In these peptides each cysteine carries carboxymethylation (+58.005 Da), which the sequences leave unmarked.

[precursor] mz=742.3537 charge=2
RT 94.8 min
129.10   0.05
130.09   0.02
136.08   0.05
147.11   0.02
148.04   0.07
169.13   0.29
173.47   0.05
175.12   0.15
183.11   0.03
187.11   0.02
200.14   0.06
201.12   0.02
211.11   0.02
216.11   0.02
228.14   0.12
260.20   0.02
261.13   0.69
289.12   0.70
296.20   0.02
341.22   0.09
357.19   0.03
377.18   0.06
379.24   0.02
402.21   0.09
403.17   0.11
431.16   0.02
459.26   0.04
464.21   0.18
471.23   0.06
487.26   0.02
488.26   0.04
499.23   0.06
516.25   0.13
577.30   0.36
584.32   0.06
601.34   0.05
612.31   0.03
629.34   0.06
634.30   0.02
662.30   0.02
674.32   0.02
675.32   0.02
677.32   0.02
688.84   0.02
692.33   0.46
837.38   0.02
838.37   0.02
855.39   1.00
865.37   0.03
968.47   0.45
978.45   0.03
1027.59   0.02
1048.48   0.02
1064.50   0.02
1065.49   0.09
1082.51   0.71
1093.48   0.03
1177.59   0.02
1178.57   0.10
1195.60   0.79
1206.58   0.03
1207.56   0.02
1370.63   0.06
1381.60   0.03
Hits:
  [+27.9949]-LM[+15.9949]LNLYDLSSDR (moderate)
Neutral mass: 1482.693 Da
Assignments:
* 855.39 = y7+
* 1195.60 = y10+
* 1082.51 = y9+
* 289.12 = b2+
* 261.13 = a2+
* 692.33 = y6+
* 968.47 = y8+
* 577.30 = y5+
* 464.21 = y4+
* 175.12 = y1+
* 516.25 = b4+
* 228.14 = int(LN)
* 1178.57 = y10-NH3+
* 1065.49 = y9-NH3+
* 341.22 = int(LNL)
* 402.21 = b3+
* 629.34 = b5+
* 377.18 = y3+
* 200.14 = int(LN-CO)
* 499.23 = b4-NH3+
* 601.34 = a5+
* 136.08 = Y immonium
* 488.26 = a4+
* 183.11 = int(LS-H2O)
* 612.31 = b5-NH3+
* 1177.59 = y10-H2O+
* 837.38 = y7-H2O+
* 838.37 = y7-NH3+
* 201.12 = int(LS)
* 1064.50 = y9-H2O+
* 674.32 = y6-H2O+

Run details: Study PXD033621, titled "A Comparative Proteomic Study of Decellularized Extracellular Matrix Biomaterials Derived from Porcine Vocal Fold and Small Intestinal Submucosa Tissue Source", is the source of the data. Origin (species): Sus scrofa. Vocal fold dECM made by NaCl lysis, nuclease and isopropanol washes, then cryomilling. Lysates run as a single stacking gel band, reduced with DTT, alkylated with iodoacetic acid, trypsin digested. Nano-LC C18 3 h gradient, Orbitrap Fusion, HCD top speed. Digested with trypsin. Instrument | Orbitrap Fusion.